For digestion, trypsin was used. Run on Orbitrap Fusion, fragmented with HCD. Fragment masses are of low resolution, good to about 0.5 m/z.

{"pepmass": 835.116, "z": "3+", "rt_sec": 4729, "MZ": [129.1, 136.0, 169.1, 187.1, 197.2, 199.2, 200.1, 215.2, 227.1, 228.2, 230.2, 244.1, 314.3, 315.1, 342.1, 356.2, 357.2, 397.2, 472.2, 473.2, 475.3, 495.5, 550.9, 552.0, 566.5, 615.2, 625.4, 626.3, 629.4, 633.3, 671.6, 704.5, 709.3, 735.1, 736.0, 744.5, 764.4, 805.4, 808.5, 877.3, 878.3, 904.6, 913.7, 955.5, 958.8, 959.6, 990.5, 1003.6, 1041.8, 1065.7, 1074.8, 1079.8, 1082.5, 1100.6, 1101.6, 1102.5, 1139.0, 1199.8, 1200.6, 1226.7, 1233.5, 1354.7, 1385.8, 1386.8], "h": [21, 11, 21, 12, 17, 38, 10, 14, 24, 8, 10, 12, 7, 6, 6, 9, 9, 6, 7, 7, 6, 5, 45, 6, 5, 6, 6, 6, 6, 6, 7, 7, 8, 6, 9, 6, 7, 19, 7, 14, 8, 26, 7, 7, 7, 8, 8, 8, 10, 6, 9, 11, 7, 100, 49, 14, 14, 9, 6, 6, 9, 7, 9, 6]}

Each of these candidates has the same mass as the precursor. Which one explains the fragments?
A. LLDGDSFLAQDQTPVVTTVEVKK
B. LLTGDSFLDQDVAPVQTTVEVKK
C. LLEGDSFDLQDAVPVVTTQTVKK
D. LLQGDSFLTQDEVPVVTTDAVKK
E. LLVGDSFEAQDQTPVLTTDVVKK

Which one? C, LLEGDSFDLQDAVPVVTTQTVKK. The number of matched b and y ions is 5 for A, 4 for B, 17 for C, 3 for D and 6 for E.

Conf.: confident
Peak annotations:
* 129.1 = y1-H2O
* 199.2 = a2
* 227.1 = b2
* 356.2 = b3
* 357.2 = y3-NH3
* 475.3 = y4
* 550.9 = y10(2+)
* 615.2 = b6
* 704.5 = y6
* 805.4 = y7
* 877.3 = b8
* 878.3 = b8+i
* 904.6 = y8
* 990.5 = b9
* 1003.6 = y9
* 1074.8 = y20(2+)
* 1100.6 = y10
* 1101.6 = y10+i
* 1139.0 = y21(2+)
* 1199.8 = y11
* 1200.6 = y11+i
* 1233.5 = b11
* 1385.8 = y13
* 1386.8 = y13+i